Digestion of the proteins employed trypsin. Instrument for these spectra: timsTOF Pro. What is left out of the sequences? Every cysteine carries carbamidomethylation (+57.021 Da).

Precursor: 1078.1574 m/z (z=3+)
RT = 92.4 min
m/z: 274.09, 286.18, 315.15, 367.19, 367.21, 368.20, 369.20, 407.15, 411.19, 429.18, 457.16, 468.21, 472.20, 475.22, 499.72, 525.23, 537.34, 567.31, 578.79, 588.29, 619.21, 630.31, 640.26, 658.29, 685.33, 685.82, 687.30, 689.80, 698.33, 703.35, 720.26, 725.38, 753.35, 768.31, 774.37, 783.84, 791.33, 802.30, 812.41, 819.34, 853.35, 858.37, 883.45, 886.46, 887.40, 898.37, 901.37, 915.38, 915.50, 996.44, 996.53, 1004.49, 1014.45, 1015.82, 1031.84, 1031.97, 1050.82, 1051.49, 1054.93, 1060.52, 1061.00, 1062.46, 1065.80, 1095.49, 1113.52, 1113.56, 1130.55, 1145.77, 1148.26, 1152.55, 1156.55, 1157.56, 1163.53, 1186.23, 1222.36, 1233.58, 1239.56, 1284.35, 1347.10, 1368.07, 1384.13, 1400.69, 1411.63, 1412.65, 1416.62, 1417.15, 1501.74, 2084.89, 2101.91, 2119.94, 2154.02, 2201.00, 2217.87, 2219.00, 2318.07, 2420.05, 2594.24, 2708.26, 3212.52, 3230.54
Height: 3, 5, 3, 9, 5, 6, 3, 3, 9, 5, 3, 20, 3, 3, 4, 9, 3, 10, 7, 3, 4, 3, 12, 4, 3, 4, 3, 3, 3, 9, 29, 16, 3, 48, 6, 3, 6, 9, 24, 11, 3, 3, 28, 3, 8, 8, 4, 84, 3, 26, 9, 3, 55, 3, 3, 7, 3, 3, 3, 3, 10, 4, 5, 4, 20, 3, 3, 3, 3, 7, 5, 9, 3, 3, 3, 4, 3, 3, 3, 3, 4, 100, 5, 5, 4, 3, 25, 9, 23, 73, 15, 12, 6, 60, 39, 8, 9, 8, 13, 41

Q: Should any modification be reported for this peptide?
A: Reportable modification: yes; cyclisation to pyroglutamate on the N-terminus.

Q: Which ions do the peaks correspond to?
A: 367.19 y3, 567.31 y5, 725.38 y7, 812.41 y8, 883.45 y9, 996.53 y10, 1156.55 y11, 578.79 y11++, 996.44 y18++, 1031.97 y19++, 2119.94 y20, 2219.00 y21, 2318.07 y22, 2708.26 y25, 1411.63 y27++, 411.19 b4, 468.21 b5, 525.23 b6, 640.26 b7, 768.31 b8, 915.38 b9, 1014.45 b10, 1113.52 b11, 2101.91 y20-H2O, 2201.00 y21-H2O, 1095.49 b11-H2O

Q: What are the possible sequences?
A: {"[Gln->pyro-Glu]-QLDAGGDQFVVGANMNDTPYCLASSATVGYK": 0.99}

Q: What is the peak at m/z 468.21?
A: Assignment for m/z 468.21: b5, i.e. the first 5 residues (QLDAG), charge 1+.

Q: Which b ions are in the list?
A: b4, b5, b6, b7, b8, b9, b10 and b11.